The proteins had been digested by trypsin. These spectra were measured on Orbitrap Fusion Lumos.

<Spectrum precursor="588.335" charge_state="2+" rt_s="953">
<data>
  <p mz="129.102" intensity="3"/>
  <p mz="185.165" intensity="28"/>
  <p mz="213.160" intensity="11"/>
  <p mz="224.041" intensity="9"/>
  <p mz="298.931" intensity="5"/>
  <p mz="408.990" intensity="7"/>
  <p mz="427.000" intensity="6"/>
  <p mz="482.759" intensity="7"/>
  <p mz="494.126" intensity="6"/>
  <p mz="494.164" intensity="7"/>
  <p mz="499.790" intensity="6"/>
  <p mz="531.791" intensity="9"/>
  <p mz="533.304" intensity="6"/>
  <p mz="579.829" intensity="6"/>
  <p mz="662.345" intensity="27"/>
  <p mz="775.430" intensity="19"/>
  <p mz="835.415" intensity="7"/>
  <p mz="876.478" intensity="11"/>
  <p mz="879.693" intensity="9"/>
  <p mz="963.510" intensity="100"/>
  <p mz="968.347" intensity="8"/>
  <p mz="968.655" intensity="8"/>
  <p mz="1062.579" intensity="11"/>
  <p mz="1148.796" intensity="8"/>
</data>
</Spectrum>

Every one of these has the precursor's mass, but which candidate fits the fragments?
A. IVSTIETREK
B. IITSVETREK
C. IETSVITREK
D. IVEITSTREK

IVSTIETREK, listed as A. How many b and y ions does each candidate match? 8 for A, 4 for B, 3 for C and 5 for D.

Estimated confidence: high
Fragment matches:
- 533.304: y4
- 662.345: y5
- 775.430: y6
- 876.478: y7
- 963.510: y8
- 1062.579: y9
- 531.791: y9++
- 213.160: b2
- 129.102: y1-H2O
- 185.165: a2